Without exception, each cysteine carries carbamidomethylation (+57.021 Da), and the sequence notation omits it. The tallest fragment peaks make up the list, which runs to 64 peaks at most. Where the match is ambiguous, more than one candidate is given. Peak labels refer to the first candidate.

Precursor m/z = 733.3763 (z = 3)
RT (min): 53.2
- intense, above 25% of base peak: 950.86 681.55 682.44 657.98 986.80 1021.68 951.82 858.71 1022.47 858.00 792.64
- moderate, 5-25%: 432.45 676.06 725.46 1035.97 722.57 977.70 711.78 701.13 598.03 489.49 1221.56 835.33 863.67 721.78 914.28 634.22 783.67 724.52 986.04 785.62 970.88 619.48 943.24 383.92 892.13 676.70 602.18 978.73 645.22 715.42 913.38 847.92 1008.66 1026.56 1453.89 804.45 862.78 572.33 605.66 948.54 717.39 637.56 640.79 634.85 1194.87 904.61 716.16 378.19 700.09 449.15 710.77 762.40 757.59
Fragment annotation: 383.92 y7^2, 863.67 y8 +P, 432.45 y8^2, 977.70 y9 +N, 489.49 y9^2, 792.64 y14^2, 858.00 y15^2 +M, 950.86 y17^2 +GQ, 634.22 y17^3, 986.04 y18^2 +A, 657.98 y18^3, 1021.68 y19^2 +A, 681.55 y19^3, 1221.56 b12, 785.62 b15^2 +NPH, 835.33 b16^2 +V, 1026.56 b20^2, 783.67 y14-H2O^2, 978.73 y9 13C
Candidate: GVAAGQMDFKTDNPHVQAALK (confidence 99%)
Modifications: none
Precursor mass error: +5.5 ppm
Share of listed intensity explained: 44%
Bond coverage: 11 of 20
Protein match: sn-glycerol-3-phosphate-binding periplasmic protein UgpB (GFL91_05595, A0A8I2GKR4)
Position in protein: 338-358
Species: Rhizobium leguminosarum
Neutral mass: 2197.107 Da
Order not shown by the fragments: G1-V2, G5-Q6, D8-D12, Q17-L20

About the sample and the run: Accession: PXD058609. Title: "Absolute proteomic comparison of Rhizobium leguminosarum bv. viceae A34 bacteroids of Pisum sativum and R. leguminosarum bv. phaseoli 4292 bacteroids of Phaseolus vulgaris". The protease used was trypsin. The measurements used LTQ Orbitrap as the mass spectrometer and CID for fragmentation. The fragment scans are low resolution (about ±0.5 m/z).